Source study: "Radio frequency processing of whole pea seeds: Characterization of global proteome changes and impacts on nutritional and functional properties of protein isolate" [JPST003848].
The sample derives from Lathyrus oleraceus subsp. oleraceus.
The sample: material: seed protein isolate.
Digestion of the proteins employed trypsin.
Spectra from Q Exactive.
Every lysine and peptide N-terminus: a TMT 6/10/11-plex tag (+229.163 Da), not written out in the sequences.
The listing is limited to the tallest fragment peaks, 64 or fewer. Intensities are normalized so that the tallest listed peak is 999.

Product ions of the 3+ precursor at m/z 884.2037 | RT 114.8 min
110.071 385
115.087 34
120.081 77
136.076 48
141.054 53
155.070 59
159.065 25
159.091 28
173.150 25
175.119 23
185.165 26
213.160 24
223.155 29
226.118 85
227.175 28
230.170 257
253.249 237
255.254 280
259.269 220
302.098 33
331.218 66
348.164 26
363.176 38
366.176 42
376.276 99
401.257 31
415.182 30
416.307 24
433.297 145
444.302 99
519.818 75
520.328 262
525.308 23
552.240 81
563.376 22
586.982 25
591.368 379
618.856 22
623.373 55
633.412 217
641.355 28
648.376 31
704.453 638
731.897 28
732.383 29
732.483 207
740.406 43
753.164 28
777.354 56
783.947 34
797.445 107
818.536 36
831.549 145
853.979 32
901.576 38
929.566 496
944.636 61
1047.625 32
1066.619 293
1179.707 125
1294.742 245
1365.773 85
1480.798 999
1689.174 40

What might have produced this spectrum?
TIFLPQHIDADLILVVLSGK, 0.99

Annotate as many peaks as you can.
* 376.276 = y1
* 433.297 = y2
* 520.328 = y3
* 633.412 = y4
* 732.483 = y5
* 831.549 = y6
* 944.636 = y7
* 331.218 = b1
* 444.302 = b2
* 591.368 = b3
* 704.453 = b4
* 929.566 = b6
* 1066.619 = b7
* 1179.707 = b8
* 1294.742 = b9
* 1365.773 = b10
* 1480.798 = b11
* 797.445 = b12 2+
* 853.979 = b13 2+
* 731.897 = b11-H2O 2+
* 732.383 = b11-NH3 2+
* 416.307 = a2
* 563.376 = a3
* 901.576 = a6
* 185.165 = LV-CO internal
* 213.160 = LV internal
* 226.118 = PQ internal
* 227.175 = LI internal
* 302.098 = DAD internal
* 363.176 = PQH internal
* 366.176 = HID internal
* 415.182 = IDAD internal
* 110.071 = imm(H)
* 120.081 = imm(F)
* 230.170 = tag ion

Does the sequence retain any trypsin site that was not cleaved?
None were missed.